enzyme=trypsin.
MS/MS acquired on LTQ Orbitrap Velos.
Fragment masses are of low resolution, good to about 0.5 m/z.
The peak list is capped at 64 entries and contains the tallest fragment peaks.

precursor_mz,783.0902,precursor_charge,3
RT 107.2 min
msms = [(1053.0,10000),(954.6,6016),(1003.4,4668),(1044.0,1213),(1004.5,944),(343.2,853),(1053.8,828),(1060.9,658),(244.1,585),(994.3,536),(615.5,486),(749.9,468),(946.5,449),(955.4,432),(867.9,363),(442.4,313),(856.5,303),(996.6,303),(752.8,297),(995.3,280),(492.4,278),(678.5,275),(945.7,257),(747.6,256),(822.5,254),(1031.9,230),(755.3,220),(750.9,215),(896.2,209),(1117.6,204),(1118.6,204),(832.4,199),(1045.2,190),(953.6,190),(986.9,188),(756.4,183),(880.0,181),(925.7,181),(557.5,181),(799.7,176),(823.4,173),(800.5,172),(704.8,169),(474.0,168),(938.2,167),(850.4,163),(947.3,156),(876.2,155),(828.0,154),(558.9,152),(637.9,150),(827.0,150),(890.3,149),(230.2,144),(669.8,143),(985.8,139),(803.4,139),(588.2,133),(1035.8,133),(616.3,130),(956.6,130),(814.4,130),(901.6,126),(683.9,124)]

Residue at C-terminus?
That is lysine (K).

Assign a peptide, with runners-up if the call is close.
GIPKDVTELYLDGNQFTLVPK
Match confidence: 0.99

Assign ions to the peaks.
- y2, 244.1
- y3, 343.2
- y9, 1003.4
- b11^2, 615.5
- b19^2, 1053.0
- b19-NH3^2 or b19-H2O^2, 1044.0
- y9 isotope, 1004.5

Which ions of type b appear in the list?
b11 and b19.

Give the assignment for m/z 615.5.
Identity of m/z 615.5: b11^2 - the first 11 residues (GIPKDVTELYL), charge 2+.